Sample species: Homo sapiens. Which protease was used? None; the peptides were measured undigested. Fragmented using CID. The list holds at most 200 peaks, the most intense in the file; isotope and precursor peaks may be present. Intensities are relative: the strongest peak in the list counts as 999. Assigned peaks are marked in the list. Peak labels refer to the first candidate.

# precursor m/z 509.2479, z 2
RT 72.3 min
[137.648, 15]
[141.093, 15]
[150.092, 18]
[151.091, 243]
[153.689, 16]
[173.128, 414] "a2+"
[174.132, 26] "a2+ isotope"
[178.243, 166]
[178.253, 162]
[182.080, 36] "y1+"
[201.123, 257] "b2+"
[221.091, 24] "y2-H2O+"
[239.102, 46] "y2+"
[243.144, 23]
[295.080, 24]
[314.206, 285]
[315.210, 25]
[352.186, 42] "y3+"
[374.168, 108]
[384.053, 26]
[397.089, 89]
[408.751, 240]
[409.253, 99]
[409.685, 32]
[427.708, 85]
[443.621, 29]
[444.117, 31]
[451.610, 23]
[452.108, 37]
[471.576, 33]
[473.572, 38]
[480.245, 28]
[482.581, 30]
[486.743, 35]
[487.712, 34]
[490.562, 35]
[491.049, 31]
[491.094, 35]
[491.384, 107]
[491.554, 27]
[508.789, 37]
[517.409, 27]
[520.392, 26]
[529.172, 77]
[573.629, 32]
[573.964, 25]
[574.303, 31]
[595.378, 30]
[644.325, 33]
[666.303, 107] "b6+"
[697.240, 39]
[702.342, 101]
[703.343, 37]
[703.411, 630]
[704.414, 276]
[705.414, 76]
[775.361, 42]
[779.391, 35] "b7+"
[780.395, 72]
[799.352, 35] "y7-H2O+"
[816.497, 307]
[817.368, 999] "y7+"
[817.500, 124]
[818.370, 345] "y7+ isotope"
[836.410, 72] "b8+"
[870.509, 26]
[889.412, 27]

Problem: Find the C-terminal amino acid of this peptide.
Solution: Tyrosine, Y.

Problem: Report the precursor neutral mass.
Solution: Neutral mass = 2 × (m/z − 1.00728) = 1016.481 Da.

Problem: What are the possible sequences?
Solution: VTQSYSIGY, 85%; alternatively YSNLTSLGY, 10%
The fragments do not clearly separate these candidates.

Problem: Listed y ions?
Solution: y1, y2, y3 and y7.